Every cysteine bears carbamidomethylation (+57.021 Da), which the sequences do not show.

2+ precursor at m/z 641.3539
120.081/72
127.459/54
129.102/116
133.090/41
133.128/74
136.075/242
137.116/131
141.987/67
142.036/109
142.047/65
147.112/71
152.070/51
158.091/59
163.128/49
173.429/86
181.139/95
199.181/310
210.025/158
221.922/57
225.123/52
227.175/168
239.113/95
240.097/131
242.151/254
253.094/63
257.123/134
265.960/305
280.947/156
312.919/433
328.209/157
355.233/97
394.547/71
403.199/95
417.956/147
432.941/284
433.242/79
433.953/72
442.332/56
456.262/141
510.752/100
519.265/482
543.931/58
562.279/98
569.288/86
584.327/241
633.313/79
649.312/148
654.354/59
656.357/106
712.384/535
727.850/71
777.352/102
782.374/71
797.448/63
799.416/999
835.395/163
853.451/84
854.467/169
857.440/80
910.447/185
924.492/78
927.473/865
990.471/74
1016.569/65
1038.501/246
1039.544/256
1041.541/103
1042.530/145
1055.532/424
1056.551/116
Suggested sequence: LLQQSGAQQFR[Label:13C(6)]
Conf.: confident
Competing matches: -
Bond coverage: 8 of 10 | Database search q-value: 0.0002 | Protein's organism: Homo sapiens | Neutral mass: 1280.693 Da
Peak annotations: 120.081 [imm F], 163.128 [y1-H2O], 181.139 [y1], 199.181 [a2], 227.175 [b2], 242.151 [LQ internal], 257.123 [QQ internal], 328.209 [y2], 355.233 [b3], 456.262 [y3], 519.265 [y9-H2O++], 584.327 [y4], 712.384 [y6], 799.416 [y7], 910.447 [y8-NH3], 927.473 [y8], 1038.501 [y9-NH3], 1055.532 [y9]

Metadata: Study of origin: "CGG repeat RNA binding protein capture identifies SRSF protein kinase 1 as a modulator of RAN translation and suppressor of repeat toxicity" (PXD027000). The sample under study is from Homo sapiens. The sample: strain: HEK293T; material: cells; extract: FLAG pull-down of PP7-tagged RNA. Proteins were digested with trypsin. Instrument = Orbitrap Fusion; fragmentation = HCD.